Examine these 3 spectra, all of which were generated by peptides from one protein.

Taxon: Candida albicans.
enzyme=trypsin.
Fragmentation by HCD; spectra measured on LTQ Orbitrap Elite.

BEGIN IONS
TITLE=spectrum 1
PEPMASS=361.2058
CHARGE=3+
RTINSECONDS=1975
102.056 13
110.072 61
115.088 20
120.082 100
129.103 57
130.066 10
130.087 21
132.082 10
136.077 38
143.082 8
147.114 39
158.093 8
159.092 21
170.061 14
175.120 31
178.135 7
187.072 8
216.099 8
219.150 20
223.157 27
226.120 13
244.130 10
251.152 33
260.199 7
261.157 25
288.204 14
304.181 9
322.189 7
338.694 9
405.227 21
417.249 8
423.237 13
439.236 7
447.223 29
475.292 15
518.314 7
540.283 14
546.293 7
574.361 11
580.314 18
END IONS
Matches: {"HIATLVGENK": 0.99}
Ions assigned:
- 102.056: imm(E)
- 110.072: imm(H)
- 129.103: y1-H2O
- 130.087: y1-NH3
- 147.114: y1
- 223.157: a2
- 244.130: y2-NH3
- 251.152: b2
- 261.157: y2
- 304.181: b3-H2O
- 322.189: b3
- 405.227: b4-H2O
- 423.237: b4
- 447.223: y4
- 518.314: b5-H2O
- 546.293: y5

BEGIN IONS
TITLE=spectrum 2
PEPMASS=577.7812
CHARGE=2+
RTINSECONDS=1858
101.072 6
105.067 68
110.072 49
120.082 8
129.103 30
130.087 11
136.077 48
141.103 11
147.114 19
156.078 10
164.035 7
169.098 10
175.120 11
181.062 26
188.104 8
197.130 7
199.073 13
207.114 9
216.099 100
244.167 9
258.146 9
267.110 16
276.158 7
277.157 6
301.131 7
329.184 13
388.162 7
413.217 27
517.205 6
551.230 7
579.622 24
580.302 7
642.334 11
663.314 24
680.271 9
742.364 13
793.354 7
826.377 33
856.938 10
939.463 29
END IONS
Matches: {"SQLYSYHEK": 0.99}
Ions assigned:
- 101.072: imm(Q)
- 110.072: imm(H)
- 129.103: y1-H2O
- 130.087: y1-NH3
- 136.077: imm(Y)
- 147.114: y1
- 188.104: a2
- 199.073: b2-NH3
- 216.099: b2
- 258.146: y2-H2O
- 267.110: int. HE
- 276.158: y2
- 277.157: int. LY
- 301.131: int. YH
- 329.184: b3
- 388.162: int. SYH
- 413.217: y3
- 517.205: int. SYHE
- 551.230: int. YSYH
- 663.314: y5
- 826.377: y6
- 939.463: y7

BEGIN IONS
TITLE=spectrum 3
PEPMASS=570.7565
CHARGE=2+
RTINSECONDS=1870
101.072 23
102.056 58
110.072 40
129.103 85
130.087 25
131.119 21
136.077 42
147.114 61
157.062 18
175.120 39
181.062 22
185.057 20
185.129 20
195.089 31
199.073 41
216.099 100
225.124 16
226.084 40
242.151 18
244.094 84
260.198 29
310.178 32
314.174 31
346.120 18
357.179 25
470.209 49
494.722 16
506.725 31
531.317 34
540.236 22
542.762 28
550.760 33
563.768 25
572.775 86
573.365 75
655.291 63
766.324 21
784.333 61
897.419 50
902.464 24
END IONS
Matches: {"NELEGQC[+57.0215]YK": 0.99}
Ions assigned:
- 101.072: imm(Q)
- 102.056: imm(E)
- 129.103: y1-H2O
- 130.087: y1-NH3
- 136.077: imm(Y)
- 147.114: y1
- 216.099: a2
- 226.084: b2-H2O
- 244.094: b2
- 310.178: y2
- 346.120: int. GQC[+57.0215]
- 357.179: b3
- 470.209: y3
- 655.291: y5
- 766.324: y6-H2O
- 784.333: y6
- 897.419: y7

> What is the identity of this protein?
Hsp70 family chaperone (LHS1, A0A1D8PGU0).

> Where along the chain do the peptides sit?
HIATLVGENK (388-397), NELEGQCYK (631-639), SQLYSYHEK (808-816).

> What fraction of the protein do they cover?
The peptides include 28 of the 932 residues of the protein (3%).